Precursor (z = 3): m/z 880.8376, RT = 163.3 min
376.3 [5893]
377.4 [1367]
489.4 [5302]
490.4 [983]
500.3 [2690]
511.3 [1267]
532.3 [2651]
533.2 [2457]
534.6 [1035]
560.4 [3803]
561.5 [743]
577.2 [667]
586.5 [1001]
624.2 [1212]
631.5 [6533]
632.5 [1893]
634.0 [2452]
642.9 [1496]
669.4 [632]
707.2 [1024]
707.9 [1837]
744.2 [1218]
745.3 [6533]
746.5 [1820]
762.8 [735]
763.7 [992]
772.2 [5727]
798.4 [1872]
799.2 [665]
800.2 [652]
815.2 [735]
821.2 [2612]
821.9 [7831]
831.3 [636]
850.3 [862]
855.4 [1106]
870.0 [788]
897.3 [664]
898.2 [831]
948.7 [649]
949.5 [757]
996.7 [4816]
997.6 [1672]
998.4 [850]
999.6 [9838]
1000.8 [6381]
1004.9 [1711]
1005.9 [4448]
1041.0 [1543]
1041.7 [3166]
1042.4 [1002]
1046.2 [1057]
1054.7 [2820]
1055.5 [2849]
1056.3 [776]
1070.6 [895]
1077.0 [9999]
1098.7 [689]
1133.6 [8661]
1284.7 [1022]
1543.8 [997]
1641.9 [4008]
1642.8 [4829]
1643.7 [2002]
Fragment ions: y1 +K(+229.16) = 376.3; y2 +L = 489.4; y3 +A = 560.4; y4 +A = 631.5; y8 = 999.6; y9 +V = 1098.7; y16^2 = 948.7; b5 = 745.3; b8 +PPM = 1070.6; b9^2 +T = 586.5; b10 +L = 1284.7; b10^2 = 642.9; b12^2 +EE = 772.2; b13 +V = 1641.9; b13^2 = 821.9; b14^2 +P = 870.0; b18^2 = 1041.0; b19^2 +A = 1077.0; b10-18^2 = 634.0; b12-18^2 = 762.8; b17-18^2 = 996.7; y8^2 or b3-17 = 500.3; b17^2 or y17^2 = 1005.9; y1+i = 377.4; y2+i = 490.4; y3+i = 561.5; y4+i = 632.5; b5+i = 746.5; y8+i = 1000.8; b13+i = 1642.8
Call: (+229.16)-SLSLDPPMTLEEVPASIAALK(+229.16)
Probability correct: 0.99
PTMs: a TMT 6/10/11-plex tag on the N-terminus and a TMT 6/10/11-plex tag on K21
Calculated mass: 2639.4861 Da
Matched intensity: 66%
Cleavages seen: 11 of 20
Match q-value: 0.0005
Protein match: Cytosolic iron-sulfur protein assembly protein CIAO1 homolog (PAPYR_1294, A0ABQ8USK4)
Measured neutral mass: 2639.491 Da
Stretches of unproven order: S1-D5, P6-M8, A15-I17

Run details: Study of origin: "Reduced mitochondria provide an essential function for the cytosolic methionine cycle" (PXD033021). Species sampled: Paratrimastix pyriformis. Conditions of this sample: material: cells; tmt channels: differential centrifugation subcellular fractions (LOPIT). The peptides result from digestion with trypsin. Fragmentation by CID; spectra measured on Orbitrap Fusion. Fragment m/z values are accurate only to about 0.5.